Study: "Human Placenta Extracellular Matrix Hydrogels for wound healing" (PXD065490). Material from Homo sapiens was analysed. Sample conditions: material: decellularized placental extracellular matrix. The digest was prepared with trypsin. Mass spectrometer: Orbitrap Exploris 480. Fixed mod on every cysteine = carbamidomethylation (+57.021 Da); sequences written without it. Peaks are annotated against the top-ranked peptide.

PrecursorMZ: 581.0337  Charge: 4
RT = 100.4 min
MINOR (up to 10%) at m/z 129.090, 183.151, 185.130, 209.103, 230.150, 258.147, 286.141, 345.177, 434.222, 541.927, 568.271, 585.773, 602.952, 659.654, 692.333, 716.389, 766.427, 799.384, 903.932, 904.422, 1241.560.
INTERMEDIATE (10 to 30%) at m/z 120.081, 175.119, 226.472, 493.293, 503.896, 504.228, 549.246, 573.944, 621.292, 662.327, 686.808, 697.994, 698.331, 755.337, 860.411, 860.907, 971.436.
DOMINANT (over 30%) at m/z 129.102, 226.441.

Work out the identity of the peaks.
mz,ion
175.12,y1
209.10,y3-NH3(2+)
230.15,b2
258.15,b5(2+)
286.14,int. N[+0.9840]GL
345.18,b3
434.22,y3
503.90,y13(3+)
504.23,y13(3+) M+1
549.25,y4
573.94,y15(3+)
585.77,y10(2+)
602.95,y16(3+)
621.29,y11(2+)
659.65,y18(3+)
662.33,y5
686.81,y12(2+)
697.99,y19(3+)
698.33,y19(3+) M+1
755.34,y13(2+)
799.38,y6
860.41,y15(2+)
860.91,y15(2+) M+1
903.93,y16(2+)
971.44,y8
1241.56,y11

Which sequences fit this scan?
#1 TKN[+0.9840]GLSPIHMAAQGDHLDCVR, probability 0.95

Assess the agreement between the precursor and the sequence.
Theoretical m/z = 581.0336, thus error = +0.2 ppm.